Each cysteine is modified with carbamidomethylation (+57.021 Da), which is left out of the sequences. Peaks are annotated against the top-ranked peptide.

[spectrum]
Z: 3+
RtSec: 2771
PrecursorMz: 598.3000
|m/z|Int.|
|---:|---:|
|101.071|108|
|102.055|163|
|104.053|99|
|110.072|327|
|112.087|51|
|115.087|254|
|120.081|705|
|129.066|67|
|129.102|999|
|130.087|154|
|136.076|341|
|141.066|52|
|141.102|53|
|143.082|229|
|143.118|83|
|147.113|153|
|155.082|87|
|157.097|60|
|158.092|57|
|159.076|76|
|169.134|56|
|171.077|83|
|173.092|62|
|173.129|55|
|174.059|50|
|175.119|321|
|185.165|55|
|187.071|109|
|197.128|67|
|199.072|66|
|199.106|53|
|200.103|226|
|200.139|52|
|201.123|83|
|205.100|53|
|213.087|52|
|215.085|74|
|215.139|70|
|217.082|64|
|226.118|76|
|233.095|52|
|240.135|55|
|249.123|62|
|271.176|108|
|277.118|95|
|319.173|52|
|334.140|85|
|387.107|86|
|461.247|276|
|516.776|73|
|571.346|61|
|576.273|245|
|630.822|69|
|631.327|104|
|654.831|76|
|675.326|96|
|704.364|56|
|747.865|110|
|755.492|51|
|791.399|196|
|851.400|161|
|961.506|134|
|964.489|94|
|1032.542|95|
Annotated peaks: immonium F at 120.081, y1 at 175.119, y4 at 461.247, a2 at 115.087, y5 at 576.273, b2 at 143.082, b3 at 200.103, y7 at 791.399, immonium E at 102.055, y9 at 961.506, y14++ at 747.865, immonium Q at 101.071, y10 at 1032.542, internal-GEF at 334.140, y12++ at 654.831, y10++ at 516.776, y1-NH3 at 158.092, y6 at 704.364, immonium R-NH3 at 112.087
Putative peptide: AAGVGEFEAGISKN[Deamidated]GQTR (confidence 99%)
Mods: deamidation on N14; Elemental formula: C75H121N23O28; Calculated mass: 1791.8751 Da; Measured neutral mass: 1791.878 Da; Residues the ladder does not order: G5-E6, F7-E8, G10-I11, G15-T17

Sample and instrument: The origin of the sample is Homo sapiens. Sample conditions: material: peripheral blood mononuclear cells; treatment: inflammatory stimulation; extract: nuclear proteins; method: Q Exactive LC-MS/MS. Peptide fragmentation: HCD.